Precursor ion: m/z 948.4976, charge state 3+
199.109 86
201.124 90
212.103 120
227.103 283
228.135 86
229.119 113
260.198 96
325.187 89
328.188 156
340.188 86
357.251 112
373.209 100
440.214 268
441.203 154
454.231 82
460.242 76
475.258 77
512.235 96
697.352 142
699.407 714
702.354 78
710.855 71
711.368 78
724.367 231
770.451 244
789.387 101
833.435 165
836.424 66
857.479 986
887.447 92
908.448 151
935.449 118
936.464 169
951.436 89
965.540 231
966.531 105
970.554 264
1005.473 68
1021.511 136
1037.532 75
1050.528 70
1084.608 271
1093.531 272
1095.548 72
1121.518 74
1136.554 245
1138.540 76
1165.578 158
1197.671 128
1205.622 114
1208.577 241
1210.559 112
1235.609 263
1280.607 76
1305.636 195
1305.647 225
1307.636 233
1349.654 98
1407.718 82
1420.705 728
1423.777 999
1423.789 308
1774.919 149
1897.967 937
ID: GKPDLDAPNLDVNAPELNLSAPNLDIK - confident
Modifications: none; Formula: C124H203N33O43; Precursor error: -0.1 ppm; Explained intensity: 57%; Residues whose order the peaks leave open: G1-A7, P8-N9, P15-E16, P22-D25, I26-K27
Ion assignments:
m/z 1423.777: y13
m/z 857.479: y8
m/z 1420.705: b14
m/z 699.407: y6
m/z 227.103: PE internal
m/z 1084.608: y10
m/z 440.214: PNLD internal
m/z 970.554: y9
m/z 1235.609: b12
m/z 1136.554: b11
m/z 770.451: y7
m/z 328.188: LDV internal
m/z 908.448: b9
m/z 697.352: b7
m/z 1021.511: b10
m/z 1197.671: y11
m/z 212.103: PN internal
m/z 229.119: DL internal
m/z 1349.654: b13
m/z 512.235: PDLDA internal
m/z 260.198: y2
m/z 201.124: LS internal
m/z 325.187: PNL internal
m/z 199.109: PE-CO internal
m/z 228.135: NL internal
m/z 340.188: PEL internal
m/z 454.231: PELN internal
m/z 702.354: b14-NH3++
m/z 1037.532: b20++
m/z 710.855: b14++

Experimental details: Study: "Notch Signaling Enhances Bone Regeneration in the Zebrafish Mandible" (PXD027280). The sample under study is from Danio rerio. Sample details: material: regenerating mandible tissue. Proteins were proteolysed with trypsin. Spectra were acquired on Q Exactive HF. Where isotope peaks gave a fragment's charge, it was converted to its singly charged m/z.